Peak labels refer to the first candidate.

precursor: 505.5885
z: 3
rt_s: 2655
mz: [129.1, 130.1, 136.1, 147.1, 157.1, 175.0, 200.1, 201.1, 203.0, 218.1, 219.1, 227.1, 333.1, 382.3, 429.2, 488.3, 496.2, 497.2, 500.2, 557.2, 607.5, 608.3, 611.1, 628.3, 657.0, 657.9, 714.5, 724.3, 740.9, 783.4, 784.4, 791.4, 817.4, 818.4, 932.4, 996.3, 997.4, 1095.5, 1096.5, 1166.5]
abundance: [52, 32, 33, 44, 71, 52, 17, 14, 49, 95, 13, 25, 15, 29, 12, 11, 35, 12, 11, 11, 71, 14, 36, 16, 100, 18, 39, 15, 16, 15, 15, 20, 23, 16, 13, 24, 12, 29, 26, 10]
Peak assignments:
y1+ +K 147.1
y2+ +A 218.1
y3+ +D 333.1
y4+ +Y 496.2
y5+ +D 611.1
y6+ +L 724.3
y10++ 607.5
y11++ +V 657.0
y12++ +D 714.5
b2+ +SD 203.0
b6+ 628.3
b7+ +Y 791.4
y1-H2O+ 129.1
y2-H2O+ 200.1
a2+ 175.0
immonium Y 136.1
y4+ 13C 497.2
Assignment: SDVLRGYLDYDAK 99%
Formula: C67H103N17O23
Error: +1.6 ppm
Share of listed intensity explained: 60%
Bond coverage: 10 of 12
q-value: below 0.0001

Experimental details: Proteins were proteolysed with trypsin. The instrument in this experiment was Orbitrap Fusion; ions were fragmented by HCD. Fragment masses are of low resolution, good to about 0.5 m/z.